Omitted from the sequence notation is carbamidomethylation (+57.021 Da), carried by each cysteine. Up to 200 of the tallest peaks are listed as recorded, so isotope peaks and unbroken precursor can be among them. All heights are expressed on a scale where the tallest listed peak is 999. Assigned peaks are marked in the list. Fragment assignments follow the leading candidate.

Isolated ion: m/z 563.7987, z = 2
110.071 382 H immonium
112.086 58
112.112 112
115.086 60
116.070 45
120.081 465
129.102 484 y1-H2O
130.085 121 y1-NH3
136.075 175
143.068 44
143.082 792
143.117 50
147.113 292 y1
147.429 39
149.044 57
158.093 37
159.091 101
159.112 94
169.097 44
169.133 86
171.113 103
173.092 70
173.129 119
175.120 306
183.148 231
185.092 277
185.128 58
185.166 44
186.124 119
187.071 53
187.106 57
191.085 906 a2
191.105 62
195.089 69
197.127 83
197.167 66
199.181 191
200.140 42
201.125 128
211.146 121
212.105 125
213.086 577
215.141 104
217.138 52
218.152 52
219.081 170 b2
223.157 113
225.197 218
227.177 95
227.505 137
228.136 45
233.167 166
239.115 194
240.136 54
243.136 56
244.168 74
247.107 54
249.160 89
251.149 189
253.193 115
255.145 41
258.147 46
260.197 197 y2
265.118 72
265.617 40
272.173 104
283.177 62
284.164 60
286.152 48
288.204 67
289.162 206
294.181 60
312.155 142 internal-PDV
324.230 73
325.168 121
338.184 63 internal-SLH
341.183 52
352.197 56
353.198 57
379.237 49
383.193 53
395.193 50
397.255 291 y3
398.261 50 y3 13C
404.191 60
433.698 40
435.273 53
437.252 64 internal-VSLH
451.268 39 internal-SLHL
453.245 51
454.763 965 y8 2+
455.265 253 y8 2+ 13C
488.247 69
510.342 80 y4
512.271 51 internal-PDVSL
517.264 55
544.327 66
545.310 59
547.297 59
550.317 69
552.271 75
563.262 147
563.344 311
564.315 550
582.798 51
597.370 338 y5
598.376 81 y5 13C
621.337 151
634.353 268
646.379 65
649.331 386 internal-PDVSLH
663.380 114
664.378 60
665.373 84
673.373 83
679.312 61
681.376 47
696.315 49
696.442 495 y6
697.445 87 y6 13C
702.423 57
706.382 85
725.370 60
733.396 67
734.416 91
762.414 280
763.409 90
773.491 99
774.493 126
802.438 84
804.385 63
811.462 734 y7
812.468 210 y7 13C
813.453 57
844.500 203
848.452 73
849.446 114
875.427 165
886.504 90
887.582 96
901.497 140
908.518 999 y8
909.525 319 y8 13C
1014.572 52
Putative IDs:
#1 SMPDVSLHLK | very strong
Modified residues: none
Chemical formula: C49H83N13O15S
Explained intensity: 39%
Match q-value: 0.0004
Source protein: AHNAK nucleoprotein (AHNAK, A0A3Q1NE82)
Protein positions: 1710-1719
Taxon: Bos taurus
Precursor neutral mass: 1125.583 Da
Peptide ends: one end was not made by the enzyme
Order not fixed by the main ion series: S1-M2

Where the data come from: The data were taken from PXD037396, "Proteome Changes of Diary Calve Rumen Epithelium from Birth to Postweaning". Material from Bos taurus was analysed. The protein sample was treated with trypsin for digestion. Spectra were recorded on Q Exactive HF using HCD fragmentation.